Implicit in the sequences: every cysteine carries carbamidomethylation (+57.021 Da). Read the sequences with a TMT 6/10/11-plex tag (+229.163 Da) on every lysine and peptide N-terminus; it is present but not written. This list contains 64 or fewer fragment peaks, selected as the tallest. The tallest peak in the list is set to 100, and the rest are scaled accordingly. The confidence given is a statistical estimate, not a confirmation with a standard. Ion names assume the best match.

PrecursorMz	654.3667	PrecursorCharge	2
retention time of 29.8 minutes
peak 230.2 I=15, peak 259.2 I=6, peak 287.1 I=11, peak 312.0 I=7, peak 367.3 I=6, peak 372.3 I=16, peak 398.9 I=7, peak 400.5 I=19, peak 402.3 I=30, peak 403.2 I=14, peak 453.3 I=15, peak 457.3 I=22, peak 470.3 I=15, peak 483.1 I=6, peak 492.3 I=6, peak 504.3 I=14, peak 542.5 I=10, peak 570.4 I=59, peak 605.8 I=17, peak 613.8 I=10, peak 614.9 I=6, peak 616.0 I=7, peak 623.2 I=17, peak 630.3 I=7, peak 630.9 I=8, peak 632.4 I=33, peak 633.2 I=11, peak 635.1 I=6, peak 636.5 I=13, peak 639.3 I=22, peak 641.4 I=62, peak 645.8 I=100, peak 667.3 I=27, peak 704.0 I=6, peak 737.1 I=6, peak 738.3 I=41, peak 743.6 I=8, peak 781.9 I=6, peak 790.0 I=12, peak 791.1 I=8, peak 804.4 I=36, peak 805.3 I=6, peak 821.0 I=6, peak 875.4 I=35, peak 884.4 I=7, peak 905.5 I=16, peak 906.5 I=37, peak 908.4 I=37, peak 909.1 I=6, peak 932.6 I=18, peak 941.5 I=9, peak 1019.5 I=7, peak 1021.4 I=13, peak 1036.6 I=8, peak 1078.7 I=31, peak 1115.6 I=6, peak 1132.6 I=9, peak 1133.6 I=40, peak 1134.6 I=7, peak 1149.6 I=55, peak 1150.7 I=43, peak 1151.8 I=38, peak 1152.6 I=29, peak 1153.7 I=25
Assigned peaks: [(504.3, "y5"), (667.3, "y6 +Y"), (738.3, "y7 +A"), (908.4, "y9 +GL"), (1021.4, "y10 +L"), (287.1, "b1 +G"), (400.5, "b2 +L"), (457.3, "b3 +G"), (570.4, "b4 +L"), (641.4, "b5 +A"), (804.4, "b6 +Y"), (875.4, "b7 +A"), (932.6, "b8 +G"), (1019.5, "b9 +S"), (1133.6, "b10 +N"), (1115.6, "b10-18"), (259.2, "a1"), (372.3, "a2"), (542.5, "a4"), (645.8, "p-18^2"), (805.3, "b6 13C"), (1134.6, "b10 13C")]
Candidate: GLGLAYAGSNR, probability 99%
Molecular formula: C54[13C]4H95N16[15N]O17 | Calculated monoisotopic mass: 1306.7196 Da | Mass error: -0.6 ppm | Bond coverage: 10 of 10 | Observed mass: 1306.719 Da

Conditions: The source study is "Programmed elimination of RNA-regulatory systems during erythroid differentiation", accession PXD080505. Organisms in this study: Homo sapiens and Mus musculus. Sample details: material: sorted blood reticulocytes; method: TMT multiplexed, SPS-MS3 with FAIMS; fraction: BPRP fraction 11. Protease used: trypsin. Method used for fragmentation: CID. MS2 resolution: low (0.5 m/z tolerance).